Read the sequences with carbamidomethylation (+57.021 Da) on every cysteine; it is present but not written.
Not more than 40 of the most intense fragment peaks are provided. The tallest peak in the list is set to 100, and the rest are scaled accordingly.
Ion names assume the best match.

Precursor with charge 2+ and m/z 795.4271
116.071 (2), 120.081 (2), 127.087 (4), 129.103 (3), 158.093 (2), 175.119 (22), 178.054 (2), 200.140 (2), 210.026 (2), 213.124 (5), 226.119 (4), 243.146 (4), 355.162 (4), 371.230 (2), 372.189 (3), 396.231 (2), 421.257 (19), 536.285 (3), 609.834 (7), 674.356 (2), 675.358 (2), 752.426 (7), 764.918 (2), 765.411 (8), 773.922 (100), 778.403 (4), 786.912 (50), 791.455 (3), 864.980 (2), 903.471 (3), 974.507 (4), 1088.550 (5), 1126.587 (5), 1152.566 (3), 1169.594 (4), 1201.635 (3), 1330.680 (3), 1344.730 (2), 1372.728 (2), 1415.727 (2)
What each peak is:
120.081	F immonium
158.093	y1-NH3+
175.119	y1+
226.119	b2-NH3+
243.146	b2+
355.162	b3-NH3+
372.189	b3+
396.231	y6++
421.257	y3+
536.285	y4+
609.834	y10++
674.356	y11++
675.358	y5-NH3+
786.912	precursor-NH3++
791.455	y6+
903.471	y7-NH3+
974.507	y8-NH3+
1088.550	y9-NH3+
1152.566	b10-NH3+
1169.594	b10+
1201.635	y10-NH3+
1330.680	y11-NH3+
1415.727	b12+
Putative IDs:
1) AK[+43.0058]ELNAEVRDFVR - more likely than not
2) [+43.0058]-AKELNAEVRDFVR - less likely
The fragments leave the site open.
Neutral mass: 1588.840 Da

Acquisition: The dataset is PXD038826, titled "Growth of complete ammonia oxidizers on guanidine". Source organism: Candidatus Nitrospira inopinata. Proteomics of the comammox bacterium Nitrospira inopinata grown on guanidine or ammonium as sole substrate. The design compares protein expression between the two substrate treatments, with replicate cultures. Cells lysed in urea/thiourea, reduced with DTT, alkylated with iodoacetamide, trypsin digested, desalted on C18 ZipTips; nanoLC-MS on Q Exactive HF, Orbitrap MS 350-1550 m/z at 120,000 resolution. Proteins were digested with trypsin. Spectra from Q Exactive HF, fragmentation method HCD.